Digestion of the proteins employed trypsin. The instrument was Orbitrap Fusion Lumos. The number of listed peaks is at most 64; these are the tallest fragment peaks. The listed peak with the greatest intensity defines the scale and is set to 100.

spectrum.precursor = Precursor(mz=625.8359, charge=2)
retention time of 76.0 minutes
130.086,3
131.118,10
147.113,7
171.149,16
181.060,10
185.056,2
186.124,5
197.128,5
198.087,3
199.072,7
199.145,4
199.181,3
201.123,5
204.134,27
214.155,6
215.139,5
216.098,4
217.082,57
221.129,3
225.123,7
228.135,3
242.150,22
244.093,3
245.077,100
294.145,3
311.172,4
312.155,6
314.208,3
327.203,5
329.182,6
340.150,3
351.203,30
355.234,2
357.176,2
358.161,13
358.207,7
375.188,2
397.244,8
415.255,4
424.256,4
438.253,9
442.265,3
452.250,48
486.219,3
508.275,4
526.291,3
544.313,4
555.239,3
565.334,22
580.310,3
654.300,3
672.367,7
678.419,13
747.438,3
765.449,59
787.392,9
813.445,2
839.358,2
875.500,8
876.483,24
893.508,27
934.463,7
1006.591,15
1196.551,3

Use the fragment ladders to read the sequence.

The precursor's neutral mass is 1249.657 Da, given m/z 625.8359 and charge 2+.

The y ions, taken from the C-terminus, build up from water plus a proton (19.018):
y1 147.113: +128.095 = K
y2 204.134: +57.021 = G
y3 351.203: +147.069 = F
y4 452.250: +101.047 = T
y5 565.334: +113.084 = L/I
y6 678.419: +113.085 = L/I
y7 765.449: +87.030 = S
y8 893.508: +128.059 = Q
y9 1006.591: +113.083 = L/I
Between the last y ion and the whole peptide (MH+): 244.07 = a gap consistent with D + E, or M(+15.99) + P

For the b series, read from the N-terminus and start from a proton (1.007):
b2 245.077: +244.070 = a gap consistent with D + E, or M(+15.99) + P
b3 358.161: +113.084 = L/I
b4 486.219: +128.058 = Q

So far the sequence reads <244.070>LQSLLTFGK, with masses in place of the unread parts. L = Leu or Ile.

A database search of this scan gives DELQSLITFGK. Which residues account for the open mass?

DE accounts for the 244.070 gap (calc. 244.070).
Its calculated mass is 1249.655 Da, and the precursor gives 1249.657.

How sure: very strong, 99%
Fragment annotation:
* 245.077 = b2
* 765.449 = y7
* 217.082 = a2
* 452.250 = y4
* 351.203 = y3
* 204.134 = y2
* 893.508 = y8
* 876.483 = y8-NH3
* 242.150 = int. LQ
* 565.334 = y5
* 1006.591 = y9
* 358.161 = b3
* 678.419 = y6
* 438.253 = y8-H2O++
* 875.500 = y8-H2O
* 147.113 = y1
* 329.182 = int. LQS
* 214.155 = int. LQ-CO
* 186.124 = y2-H2O
* 197.128 = int. IT-H2O
* 215.139 = int. IT
* 201.123 = int. SL
* 311.172 = int. LQS-H2O
* 415.255 = int. SLIT
* 216.098 = int. QS
* 130.086 = y1-NH3
* 340.150 = b3-H2O
* 314.208 = int. SLI
* 442.265 = int. LQSL
* 555.239 = b5-H2O
* 747.438 = y7-H2O
* 486.219 = b4
* 198.087 = int. QS-H2O